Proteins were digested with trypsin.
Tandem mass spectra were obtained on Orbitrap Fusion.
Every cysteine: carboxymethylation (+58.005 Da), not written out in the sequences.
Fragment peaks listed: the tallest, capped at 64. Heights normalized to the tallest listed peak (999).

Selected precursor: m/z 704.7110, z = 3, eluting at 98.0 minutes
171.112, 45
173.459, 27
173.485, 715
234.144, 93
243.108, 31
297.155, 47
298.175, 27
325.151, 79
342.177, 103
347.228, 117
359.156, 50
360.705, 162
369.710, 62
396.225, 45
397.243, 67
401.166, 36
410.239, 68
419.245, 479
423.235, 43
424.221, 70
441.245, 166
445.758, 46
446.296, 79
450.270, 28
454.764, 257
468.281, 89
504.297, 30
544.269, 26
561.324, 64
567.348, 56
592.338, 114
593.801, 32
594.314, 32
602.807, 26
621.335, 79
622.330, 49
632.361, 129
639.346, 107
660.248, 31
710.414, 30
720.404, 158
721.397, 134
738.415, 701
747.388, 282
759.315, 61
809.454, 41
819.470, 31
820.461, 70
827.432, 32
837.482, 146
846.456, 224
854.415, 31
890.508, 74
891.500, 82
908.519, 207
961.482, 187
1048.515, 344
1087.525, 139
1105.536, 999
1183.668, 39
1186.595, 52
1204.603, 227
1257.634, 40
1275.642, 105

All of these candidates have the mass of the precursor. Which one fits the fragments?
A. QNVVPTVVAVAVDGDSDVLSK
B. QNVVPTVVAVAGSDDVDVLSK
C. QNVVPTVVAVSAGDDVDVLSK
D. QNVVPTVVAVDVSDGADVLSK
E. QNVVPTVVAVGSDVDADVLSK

Selected: E, QNVVPTVVAVGSDVDADVLSK. The b and y ion matches total 15 for A, 15 for B, 15 for C, 16 for D and 20 for E.

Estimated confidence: 0.99
Identified fragments: 234.14 [y2 +SK]; 347.23 [y3 +L]; 446.30 [y4 +V]; 561.32 [y5 +D]; 632.36 [y6 +A]; 747.39 [y7 +D]; 846.46 [y8 +V]; 961.48 [y9 +D]; 1048.52 [y10 +S]; 1105.54 [y11 +G]; 1204.60 [y12 +V]; 602.81 [y12^2]; 1275.64 [y13 +A]; 243.11 [b2 +QN]; 342.18 [b3 +V]; 441.25 [b4 +V]; 639.35 [b6 +PT]; 738.42 [b7 +V]; 837.48 [b8 +V]; 908.52 [b9 +A]; 1087.53 [y11-H2O]; 544.27 [y11-H2O^2]; 1186.60 [y12-H2O]; 593.80 [y12-H2O^2]; 1257.63 [y13-H2O]; 827.43 [y17-H2O^2]; 325.15 [b3-NH3]; 423.24 [b4-H2O]; 424.22 [b4-NH3]; 621.34 [b6-H2O]; 720.40 [b7-H2O]; 819.47 [b8-H2O]; 820.46 [b8-NH3]; 890.51 [b9-H2O]; 891.50 [b9-NH3]; 710.41 [a7]; 171.11 [int VA]; 298.18 [int VPT]; 359.16 [int VGSD]; 397.24 [int VVPT]; 401.17 [int DVDA]; 410.24 [int NVVP]; 468.28 [int PTVVA]; 567.35 [int PTVVAV]